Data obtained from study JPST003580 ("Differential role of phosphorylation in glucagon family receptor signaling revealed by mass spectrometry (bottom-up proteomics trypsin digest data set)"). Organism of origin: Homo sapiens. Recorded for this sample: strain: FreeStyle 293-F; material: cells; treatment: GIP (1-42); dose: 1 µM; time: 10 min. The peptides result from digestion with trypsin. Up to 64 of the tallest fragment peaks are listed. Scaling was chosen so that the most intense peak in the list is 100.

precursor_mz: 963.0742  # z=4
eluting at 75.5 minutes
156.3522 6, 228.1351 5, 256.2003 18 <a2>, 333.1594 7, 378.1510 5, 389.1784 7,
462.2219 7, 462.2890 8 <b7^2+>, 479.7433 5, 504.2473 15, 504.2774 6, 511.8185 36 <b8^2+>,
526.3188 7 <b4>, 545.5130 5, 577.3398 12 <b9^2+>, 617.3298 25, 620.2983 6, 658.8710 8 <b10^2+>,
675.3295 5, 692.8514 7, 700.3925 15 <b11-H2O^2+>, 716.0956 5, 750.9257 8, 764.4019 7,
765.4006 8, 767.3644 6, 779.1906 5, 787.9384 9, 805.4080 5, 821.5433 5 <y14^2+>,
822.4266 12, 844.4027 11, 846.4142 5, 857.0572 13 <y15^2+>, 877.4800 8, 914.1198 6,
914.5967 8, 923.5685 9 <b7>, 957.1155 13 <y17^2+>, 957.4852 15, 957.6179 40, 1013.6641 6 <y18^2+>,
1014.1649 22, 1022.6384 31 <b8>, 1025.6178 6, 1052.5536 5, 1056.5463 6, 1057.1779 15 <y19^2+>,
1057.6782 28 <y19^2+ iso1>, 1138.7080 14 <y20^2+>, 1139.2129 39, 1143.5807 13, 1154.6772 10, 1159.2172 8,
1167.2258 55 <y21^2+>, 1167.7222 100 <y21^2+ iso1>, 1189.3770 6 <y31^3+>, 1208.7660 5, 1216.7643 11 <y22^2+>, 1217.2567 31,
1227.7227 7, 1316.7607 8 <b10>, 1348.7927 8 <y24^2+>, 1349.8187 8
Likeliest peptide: [Carbamidomethyl]-LILERLQVMYTVGYSLSLATLLLALLILSLFRR
Confidence in the match: long shot
Other candidates: LILE[Carbamidomethyl]RLQVMYTVGYSLSLATLLLALLILSLFRR [long shot]
Observed mass: 3848.268 Da